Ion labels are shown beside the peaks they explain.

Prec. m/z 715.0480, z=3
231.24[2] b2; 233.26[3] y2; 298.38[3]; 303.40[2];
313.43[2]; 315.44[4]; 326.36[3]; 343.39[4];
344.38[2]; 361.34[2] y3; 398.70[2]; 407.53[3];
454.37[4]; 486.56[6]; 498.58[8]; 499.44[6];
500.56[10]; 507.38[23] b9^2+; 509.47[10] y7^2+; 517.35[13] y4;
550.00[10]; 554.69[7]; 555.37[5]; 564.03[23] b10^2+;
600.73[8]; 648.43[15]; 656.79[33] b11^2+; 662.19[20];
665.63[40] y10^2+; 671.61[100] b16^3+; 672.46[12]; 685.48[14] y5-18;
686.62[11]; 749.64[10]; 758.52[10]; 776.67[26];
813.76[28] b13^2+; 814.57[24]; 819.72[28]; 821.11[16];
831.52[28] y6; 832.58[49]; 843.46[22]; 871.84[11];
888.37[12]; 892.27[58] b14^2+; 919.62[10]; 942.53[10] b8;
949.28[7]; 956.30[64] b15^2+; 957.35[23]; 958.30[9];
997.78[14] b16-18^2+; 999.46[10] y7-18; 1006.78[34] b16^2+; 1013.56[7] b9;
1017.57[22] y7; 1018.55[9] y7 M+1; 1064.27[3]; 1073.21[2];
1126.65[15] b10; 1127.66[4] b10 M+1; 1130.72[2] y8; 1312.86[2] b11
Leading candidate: TEDQKVIQALWQWRQTL (confidence 0.99)
Mods: none
Formula: C97H151N27O28
Calculated monoisotopic mass: 2142.1222 Da
Precursor mass error: -0.0 ppm
Matched intensity: 58%
Backbone bonds with an ion: 10 of 16
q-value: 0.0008
Precursor neutral mass: 2142.122 Da
Order taken from the database: T1-E2, D3-I7, Q12-W13

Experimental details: The sample was prepared from Gallus gallus. Proteins were digested with trypsin. Instrument: LTQ Orbitrap Velos. Fragment m/z values are accurate only to about 0.5.